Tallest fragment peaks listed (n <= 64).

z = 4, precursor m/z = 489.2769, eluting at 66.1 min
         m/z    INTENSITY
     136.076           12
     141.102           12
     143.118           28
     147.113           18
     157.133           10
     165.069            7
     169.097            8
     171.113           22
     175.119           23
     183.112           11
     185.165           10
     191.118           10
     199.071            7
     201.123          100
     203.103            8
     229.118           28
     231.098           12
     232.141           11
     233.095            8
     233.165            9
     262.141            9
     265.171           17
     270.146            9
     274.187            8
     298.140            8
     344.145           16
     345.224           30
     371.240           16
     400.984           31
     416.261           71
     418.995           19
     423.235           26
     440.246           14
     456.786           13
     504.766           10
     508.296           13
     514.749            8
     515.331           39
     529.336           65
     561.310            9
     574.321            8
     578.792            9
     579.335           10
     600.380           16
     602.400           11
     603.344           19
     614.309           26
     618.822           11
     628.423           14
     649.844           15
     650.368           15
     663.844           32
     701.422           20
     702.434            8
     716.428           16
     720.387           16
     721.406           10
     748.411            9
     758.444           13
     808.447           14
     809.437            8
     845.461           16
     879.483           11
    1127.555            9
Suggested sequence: KAPAEPQRYDAVLVAIGR
Probability: 0.90
Other contenders: none
Mods: none
Formula: C87H144N26O25
Calculated mass: 1953.0796 Da
Cleavages seen: 8 of 17
Species: Escherichia coli
Neutral mass: 1953.078 Da
Assignments: 136.08 (imm(Y)); 175.12 (y1); 183.11 (b2-NH3); 232.14 (y2); 298.14 (internal-PAE); 345.22 (y3); 416.26 (y4); 515.33 (y5); 578.79 (b10²⁺); 614.31 (b11²⁺); 663.84 (b12²⁺); 720.39 (b13²⁺)

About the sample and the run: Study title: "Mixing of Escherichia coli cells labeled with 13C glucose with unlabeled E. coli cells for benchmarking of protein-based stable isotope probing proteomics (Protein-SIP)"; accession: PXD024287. The sample was prepared from Escherichia coli. Recorded for this sample: strain: K-12; material: cell pellet; medium: M9 minimal medium with glucose. The digestion used trypsin. Acquisition: HCD on Q Exactive Plus.